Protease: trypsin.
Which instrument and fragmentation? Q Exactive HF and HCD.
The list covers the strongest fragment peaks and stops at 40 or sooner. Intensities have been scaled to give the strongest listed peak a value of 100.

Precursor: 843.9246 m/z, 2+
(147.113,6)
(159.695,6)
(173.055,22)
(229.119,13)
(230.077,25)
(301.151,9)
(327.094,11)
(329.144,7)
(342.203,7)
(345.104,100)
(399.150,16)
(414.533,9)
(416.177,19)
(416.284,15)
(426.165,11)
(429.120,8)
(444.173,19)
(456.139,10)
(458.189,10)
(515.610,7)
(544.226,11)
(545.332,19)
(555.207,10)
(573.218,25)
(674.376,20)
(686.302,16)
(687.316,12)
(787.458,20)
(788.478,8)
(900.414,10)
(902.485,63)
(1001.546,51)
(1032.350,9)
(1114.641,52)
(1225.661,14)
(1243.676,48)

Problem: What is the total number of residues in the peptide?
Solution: The peptide has 16 residues.

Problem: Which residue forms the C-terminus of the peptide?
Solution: K (lysine).

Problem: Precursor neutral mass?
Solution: Result 1685.835 Da; calc: (m/z − 1.00728) × 2.

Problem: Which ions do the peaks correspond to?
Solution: 147.113 -> y1; 173.055 -> b2; 229.119 -> internal-VE; 230.077 -> b3; 327.094 -> b4-H2O; 329.144 -> internal-GGDV; 342.203 -> internal-VEL; 345.104 -> b4; 416.177 -> a5; 416.284 -> y4; 426.165 -> b5-H2O; 444.173 -> b5; 545.332 -> y5; 555.207 -> b6-H2O; 573.218 -> b6; 674.376 -> y6; 686.302 -> b7; 787.458 -> y7; 902.485 -> y8; 1001.546 -> y9; 1114.641 -> y10; 1225.661 -> y11-H2O; 1243.676 -> y11

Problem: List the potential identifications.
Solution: DGGDVELVDIEEGIVK
P(correct): 0.99

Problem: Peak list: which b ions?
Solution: b2, b3, b4, b5, b6 and b7.

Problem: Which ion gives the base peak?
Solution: The ion observed at m/z 345.104 is b4. It represents the first 4 residues (DGGD), charge 1+.